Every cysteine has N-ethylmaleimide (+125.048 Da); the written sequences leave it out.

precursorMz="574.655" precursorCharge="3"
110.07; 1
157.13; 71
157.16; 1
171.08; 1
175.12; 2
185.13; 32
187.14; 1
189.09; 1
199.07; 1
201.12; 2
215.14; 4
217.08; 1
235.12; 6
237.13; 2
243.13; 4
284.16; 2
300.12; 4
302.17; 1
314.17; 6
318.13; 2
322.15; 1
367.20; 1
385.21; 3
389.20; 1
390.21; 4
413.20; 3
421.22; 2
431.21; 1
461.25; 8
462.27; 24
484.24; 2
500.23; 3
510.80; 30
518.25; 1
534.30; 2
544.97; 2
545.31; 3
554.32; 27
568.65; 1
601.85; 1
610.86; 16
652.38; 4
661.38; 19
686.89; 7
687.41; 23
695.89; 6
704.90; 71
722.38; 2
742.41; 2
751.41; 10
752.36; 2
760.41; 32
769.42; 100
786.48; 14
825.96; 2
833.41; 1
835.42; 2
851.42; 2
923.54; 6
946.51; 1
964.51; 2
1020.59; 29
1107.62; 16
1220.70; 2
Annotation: immonium H 110.07, a2 157.13, internal-ST-H2O 171.08, y1 175.12, b2 185.13, internal-TI-CO 187.14, internal-ST 189.09, internal-ES-H2O 199.07, internal-IS 201.12, internal-TI 215.14, internal-ES 217.08, internal-PH 235.12, internal-HV 237.13, internal-LE 243.13, internal-STI-H2O 284.16, internal-EST-H2O 300.12, internal-STI 302.17, b3 314.17, internal-EST 318.13, internal-SPH 322.15, internal-STIS 389.20, y3 390.21, internal-SPHV 421.22, internal-LEST 431.21, y4 461.25, y8(2+) 462.27, b5-H2O 484.24, y9(2+) 510.80, y10-H2O(2+) 545.31, y10(2+) 554.32, p-H2O(3+) 568.65, y11-H2O(2+) 601.85, y11(2+) 610.86, y12-H2O(2+) 652.38, y12(2+) 661.38, y6 687.41, y13-H2O(2+) 695.89, y13(2+) 704.90, y14-H2O(2+) 760.41, y14(2+) 769.42, y7 786.48, y15(2+) 825.96, y8 923.54, y9 1020.59, y10 1107.62, y11 1220.70
Suggested sequence: ALESTISPHVILATNR
Confidence: 0.99
Modified residues: none
Formula: C75H128N22O24
Monoisotopic mass: 1720.9472 Da
Matched intensity: 93%
Bond coverage: 13 of 15
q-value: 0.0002
Observed mass: 1720.943 Da

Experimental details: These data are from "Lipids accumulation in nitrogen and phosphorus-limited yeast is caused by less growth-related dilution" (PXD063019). The study's record names Yarrowia lipolytica and Rhodotorula toruloides. Sample details: strain: IFO0880; material: cells; method: label-free data-dependent acquisition, Orbitrap Fusion Lumos. enzyme=trypsin. The technique used to fragment the peptides was HCD.